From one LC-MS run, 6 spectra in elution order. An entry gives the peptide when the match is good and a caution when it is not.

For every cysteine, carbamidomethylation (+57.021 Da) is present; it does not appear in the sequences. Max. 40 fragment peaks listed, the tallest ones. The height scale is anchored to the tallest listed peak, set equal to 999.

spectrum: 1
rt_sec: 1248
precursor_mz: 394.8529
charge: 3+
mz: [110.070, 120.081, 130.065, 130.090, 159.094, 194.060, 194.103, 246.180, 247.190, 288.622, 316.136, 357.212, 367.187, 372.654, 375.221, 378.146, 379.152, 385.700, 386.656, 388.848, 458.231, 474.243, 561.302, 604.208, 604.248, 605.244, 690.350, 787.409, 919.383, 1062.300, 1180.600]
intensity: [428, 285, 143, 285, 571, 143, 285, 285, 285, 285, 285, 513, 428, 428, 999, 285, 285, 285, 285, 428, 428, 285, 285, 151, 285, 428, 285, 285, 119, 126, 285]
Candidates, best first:
#1 EEHPEWEVK (95%)
Molecular formula: C53H75N13O18; Bond coverage: 5 of 8; Species: Cicer arietinum; Residues whose order the peaks leave open: E1-H3, V8-K9
Peak annotations: immonium H at 110.070 | immonium W at 159.094 | y2 at 246.180 | y3-H2O at 357.212 | y3 at 375.221 | b3-H2O at 378.146 | precursor-H2O³⁺ at 388.848 | y4 at 561.302 | y5 at 690.350 | y6 at 787.409

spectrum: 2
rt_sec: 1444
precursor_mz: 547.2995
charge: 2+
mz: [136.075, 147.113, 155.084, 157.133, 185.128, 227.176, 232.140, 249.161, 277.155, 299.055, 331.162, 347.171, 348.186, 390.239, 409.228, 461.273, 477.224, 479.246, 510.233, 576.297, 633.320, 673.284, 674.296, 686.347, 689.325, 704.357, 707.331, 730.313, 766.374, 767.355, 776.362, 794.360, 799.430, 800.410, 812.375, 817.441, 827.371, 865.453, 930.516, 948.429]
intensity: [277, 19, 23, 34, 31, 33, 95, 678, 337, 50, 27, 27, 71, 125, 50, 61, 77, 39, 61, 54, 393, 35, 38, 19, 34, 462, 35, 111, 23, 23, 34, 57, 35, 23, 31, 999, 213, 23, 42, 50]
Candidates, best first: unidentified

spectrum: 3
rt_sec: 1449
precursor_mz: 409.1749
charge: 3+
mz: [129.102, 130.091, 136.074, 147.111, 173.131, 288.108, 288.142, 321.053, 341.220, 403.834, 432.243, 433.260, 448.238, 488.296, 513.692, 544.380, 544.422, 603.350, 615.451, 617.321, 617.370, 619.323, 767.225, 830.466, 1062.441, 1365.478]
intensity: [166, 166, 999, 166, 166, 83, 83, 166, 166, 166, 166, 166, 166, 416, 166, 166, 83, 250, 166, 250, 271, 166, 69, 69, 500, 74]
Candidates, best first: none found

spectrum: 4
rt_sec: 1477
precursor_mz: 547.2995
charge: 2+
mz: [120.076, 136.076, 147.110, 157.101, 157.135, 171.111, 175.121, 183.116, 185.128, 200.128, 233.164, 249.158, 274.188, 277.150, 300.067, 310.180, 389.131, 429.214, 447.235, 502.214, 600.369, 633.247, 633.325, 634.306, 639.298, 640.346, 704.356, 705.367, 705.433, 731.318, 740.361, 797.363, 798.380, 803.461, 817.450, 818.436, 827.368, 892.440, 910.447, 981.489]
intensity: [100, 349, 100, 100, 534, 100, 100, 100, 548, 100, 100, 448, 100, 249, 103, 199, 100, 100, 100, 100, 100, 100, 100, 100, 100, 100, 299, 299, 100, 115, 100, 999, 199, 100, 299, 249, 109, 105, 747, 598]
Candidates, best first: unknown

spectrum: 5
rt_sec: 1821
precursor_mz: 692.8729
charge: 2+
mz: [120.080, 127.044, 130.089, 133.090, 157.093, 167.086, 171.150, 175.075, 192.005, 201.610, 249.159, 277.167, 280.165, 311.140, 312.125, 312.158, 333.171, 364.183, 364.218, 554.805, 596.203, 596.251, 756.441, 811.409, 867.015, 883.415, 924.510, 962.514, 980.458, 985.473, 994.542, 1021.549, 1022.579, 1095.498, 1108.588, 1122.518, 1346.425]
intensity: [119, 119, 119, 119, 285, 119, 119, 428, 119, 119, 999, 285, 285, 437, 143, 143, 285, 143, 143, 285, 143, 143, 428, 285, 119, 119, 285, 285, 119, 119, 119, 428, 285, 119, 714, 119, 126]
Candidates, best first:
#1 YISPLYTSLAEK (65%)
#2 something else (35%)
Peak annotations: a2 at 249.159 | b3 at 364.183 | y10²⁺ at 554.805 | y7 at 811.409 | y8 at 924.510 | y9 at 1021.549 | y10 at 1108.588

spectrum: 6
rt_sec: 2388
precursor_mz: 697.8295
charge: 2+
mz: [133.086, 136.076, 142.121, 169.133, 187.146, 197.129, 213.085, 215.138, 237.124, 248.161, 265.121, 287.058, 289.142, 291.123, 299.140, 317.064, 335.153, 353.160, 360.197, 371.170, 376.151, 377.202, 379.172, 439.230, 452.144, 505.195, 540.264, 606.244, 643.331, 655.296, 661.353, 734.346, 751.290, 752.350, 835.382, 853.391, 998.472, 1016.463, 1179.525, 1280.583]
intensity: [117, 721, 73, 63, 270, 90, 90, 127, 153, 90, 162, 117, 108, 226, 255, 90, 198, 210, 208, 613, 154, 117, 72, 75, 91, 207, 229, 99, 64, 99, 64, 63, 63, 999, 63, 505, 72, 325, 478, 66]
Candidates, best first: unassigned

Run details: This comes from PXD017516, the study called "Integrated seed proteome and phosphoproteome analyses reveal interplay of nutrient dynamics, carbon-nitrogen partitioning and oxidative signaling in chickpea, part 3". Organism: Cicer arietinum. Phosphoproteome study of chickpea seeds across three sequential developmental phases (nutrient synthesis, accumulation and utilization), spanning the photoheterotrophic developing seed to mature and germinating seeds. TiO2-enriched phosphopeptides from each phase were analysed in triplicate. Enzyme: trypsin. Measurements were performed with TripleTOF 6600 as the instrument.